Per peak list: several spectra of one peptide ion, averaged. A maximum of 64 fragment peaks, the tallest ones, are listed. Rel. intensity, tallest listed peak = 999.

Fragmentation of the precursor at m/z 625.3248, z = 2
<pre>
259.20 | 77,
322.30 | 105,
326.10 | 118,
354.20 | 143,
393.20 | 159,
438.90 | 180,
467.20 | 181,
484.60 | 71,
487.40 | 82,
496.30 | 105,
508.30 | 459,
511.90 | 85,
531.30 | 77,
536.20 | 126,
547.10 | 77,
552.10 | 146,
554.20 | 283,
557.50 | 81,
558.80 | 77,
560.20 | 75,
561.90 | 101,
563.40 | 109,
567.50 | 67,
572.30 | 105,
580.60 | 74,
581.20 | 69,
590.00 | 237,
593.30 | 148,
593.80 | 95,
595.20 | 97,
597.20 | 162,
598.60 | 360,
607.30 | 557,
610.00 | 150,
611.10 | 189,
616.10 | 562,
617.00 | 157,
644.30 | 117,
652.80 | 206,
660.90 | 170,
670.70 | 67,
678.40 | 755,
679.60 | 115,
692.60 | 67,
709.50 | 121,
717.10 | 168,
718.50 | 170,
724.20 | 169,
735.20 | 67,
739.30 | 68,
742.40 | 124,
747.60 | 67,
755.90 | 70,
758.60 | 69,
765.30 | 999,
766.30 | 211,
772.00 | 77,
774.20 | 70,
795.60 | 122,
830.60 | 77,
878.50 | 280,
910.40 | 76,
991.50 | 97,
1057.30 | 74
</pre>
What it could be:
* EEILSGLDAFR	high
Modified residues: none | Share of listed intensity explained: 43% | Bond coverage: 7 of 10 | Protein: tRNA pseudouridine synthase 4 (SPBC11C11.10, O59721) | Species: Schizosaccharomyces pombe
Fragment annotation:
y2 322.30
y3 393.20
y4 508.30
y6 678.40
y7 765.30
y8 878.50
y9 991.50
y9++ 496.30
b2 259.20
b5 572.30
b7 742.40
b3-H2O 354.20
b4-H2O 467.20
b9-H2O 910.40
precursor-H2O++ 616.10
y6 13C 679.60
y7 13C 766.30

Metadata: The sample material stems from Schizosaccharomyces pombe. MS/MS fragmentation: CID. Expect fragment mass errors of up to 0.5 m/z.